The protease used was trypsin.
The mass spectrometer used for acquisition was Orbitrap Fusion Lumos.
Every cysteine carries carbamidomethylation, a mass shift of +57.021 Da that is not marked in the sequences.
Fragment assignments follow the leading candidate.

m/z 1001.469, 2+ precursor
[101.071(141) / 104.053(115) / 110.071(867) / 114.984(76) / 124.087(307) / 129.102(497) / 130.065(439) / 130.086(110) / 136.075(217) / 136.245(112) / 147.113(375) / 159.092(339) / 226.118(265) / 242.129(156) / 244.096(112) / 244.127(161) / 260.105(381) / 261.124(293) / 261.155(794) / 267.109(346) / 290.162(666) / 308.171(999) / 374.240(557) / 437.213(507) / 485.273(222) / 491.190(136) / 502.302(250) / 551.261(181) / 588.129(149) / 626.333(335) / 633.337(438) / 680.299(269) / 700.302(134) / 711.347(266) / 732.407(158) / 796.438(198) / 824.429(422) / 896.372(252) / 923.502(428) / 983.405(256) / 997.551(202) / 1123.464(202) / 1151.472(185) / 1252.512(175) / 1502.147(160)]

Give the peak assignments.
y1 +K	147.11
y2 +N	261.16
y3 +I	374.24
y4 +Q	502.30
y5 +M	633.34
y6 +V	732.41
b3 +GIH	308.17
b4 +E	437.21
b5 +N	551.26
b6 +E	680.30
b8 +TD	896.37
b9 +S	983.41
y1-H2O	129.10
y1-NH3	130.09
y2-NH3	244.13
y4-NH3	485.27
b3-H2O	290.16
b10-H2O	1151.47
b11-H2O	1252.51
internal MQ	260.11
internal HE	267.11
imm(Q)	101.07
imm(M)	104.05
imm(H)	110.07
imm(W)	159.09

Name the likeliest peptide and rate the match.
* GIHENETDSWTVMQINK (near certain)